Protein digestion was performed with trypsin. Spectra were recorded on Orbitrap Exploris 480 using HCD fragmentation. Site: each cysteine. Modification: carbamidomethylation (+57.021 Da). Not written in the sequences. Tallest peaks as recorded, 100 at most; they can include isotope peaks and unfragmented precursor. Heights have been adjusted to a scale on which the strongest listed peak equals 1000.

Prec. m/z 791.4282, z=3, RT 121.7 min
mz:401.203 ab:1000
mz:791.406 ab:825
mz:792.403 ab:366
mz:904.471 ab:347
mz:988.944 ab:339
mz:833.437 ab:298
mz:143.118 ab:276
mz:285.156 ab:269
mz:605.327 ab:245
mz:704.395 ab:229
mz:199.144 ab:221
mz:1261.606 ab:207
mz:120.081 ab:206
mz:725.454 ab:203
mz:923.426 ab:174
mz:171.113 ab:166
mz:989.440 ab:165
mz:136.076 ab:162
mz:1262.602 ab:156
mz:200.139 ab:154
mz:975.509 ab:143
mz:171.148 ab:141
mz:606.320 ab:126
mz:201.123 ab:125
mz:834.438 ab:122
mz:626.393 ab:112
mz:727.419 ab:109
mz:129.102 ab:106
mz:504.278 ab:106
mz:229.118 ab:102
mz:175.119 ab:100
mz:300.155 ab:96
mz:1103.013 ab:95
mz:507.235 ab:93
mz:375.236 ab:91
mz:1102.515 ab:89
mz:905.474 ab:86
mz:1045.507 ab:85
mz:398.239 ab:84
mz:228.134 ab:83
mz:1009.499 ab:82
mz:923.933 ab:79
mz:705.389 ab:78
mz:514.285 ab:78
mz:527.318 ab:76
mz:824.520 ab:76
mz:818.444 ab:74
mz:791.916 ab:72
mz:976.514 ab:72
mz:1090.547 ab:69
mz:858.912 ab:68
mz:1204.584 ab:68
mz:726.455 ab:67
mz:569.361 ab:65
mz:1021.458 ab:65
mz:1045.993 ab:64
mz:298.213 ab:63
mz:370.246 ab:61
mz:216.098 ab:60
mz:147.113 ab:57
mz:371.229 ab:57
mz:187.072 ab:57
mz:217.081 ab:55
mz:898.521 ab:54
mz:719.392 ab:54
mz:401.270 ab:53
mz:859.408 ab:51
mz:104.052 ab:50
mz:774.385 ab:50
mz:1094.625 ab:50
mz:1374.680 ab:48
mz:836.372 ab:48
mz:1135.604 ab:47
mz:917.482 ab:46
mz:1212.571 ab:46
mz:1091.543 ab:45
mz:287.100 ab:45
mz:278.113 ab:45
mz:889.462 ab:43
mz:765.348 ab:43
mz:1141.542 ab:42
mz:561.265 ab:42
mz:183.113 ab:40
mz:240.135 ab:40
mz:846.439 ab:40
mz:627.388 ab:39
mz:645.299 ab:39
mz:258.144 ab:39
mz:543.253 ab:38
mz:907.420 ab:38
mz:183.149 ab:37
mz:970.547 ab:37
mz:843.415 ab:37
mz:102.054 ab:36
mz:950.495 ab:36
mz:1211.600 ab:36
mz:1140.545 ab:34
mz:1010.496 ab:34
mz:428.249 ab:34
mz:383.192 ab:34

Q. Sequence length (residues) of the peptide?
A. Number of residues: 24.

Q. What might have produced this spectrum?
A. VVVTGLGVVSSIGNDAAEVTESLR
Reliability: very strong, 99%

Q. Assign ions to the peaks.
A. 102.054 (E immonium), 171.148 (a2), 175.119 (y1), 199.144 (b2), 228.134 (internal-GLG), 240.135 (internal-VTG-H2O), 258.144 (internal-VTG), 285.156 (internal-IGN), 287.100 (internal-GND), 298.213 (b3), 300.155 (internal-AEV), 371.229 (internal-VTGL), 375.236 (y3), 401.203 (internal-AEVT), 504.278 (y4), 569.361 (b6), 605.327 (y5), 626.393 (b7), 704.395 (y6), 725.454 (b8), 726.455 (b8 iso1), 824.520 (b9), 833.437 (y7), 834.438 (y7 iso1), 904.471 (y8), 905.474 (y8 iso1), 950.495 (y19-NH3++), 975.509 (y9), 976.514 (y9 iso1), 1090.547 (y10), 1091.543 (y10 iso1), 1204.584 (y11), 1261.606 (y12), 1262.602 (y12 iso1), 1374.680 (y13)

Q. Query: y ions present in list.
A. y1, y3, y4, y5, y6, y7, y8, y9, y10, y11, y12 and y13.